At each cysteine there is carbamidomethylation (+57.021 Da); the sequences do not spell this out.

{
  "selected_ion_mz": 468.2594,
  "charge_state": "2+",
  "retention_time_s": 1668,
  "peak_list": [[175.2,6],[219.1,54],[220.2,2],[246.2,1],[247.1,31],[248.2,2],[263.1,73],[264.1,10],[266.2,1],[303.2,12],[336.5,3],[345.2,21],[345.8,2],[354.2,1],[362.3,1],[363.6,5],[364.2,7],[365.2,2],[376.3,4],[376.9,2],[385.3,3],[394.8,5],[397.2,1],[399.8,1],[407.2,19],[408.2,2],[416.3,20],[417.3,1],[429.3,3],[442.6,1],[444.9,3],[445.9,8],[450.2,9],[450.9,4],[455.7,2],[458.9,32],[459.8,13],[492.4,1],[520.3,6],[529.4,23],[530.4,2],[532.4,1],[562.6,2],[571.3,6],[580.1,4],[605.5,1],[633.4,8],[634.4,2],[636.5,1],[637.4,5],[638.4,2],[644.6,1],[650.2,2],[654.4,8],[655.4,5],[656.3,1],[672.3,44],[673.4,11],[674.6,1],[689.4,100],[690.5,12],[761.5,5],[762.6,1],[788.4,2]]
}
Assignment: FVCLLQR, 99%
Formula: C42H70N12O10S
Calculated mass: 934.5059 Da
Matched intensity: 67%
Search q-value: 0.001
Annotated peaks: 175.2: y1; 219.1: a2; 247.1: b2; 303.2: y2; 345.2: y5++; 394.8: y6++; 407.2: b3; 408.2: b3 iso1; 416.3: y3; 417.3: y3 iso1; 458.9: p-H2O++; 520.3: b4; 529.4: y4; 530.4: y4 iso1; 633.4: b5; 634.4: b5 iso1; 672.3: y5-NH3; 673.4: y5-NH3 iso1; 689.4: y5; 690.5: y5 iso1; 761.5: b6; 762.6: b6 iso1

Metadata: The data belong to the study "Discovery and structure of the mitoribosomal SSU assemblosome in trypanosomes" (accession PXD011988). The biological material was derived from Trypanosoma brucei brucei TREU927. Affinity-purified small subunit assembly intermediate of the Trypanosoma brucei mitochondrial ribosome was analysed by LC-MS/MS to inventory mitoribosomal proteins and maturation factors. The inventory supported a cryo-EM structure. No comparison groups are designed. Experimental condition: strain: TREU927; material: affinity-purified mitoribosomal small subunit assembly intermediate. Proteolysis: trypsin. Instrument = LTQ Orbitrap Elite. MS2 resolution: low (0.5 m/z tolerance).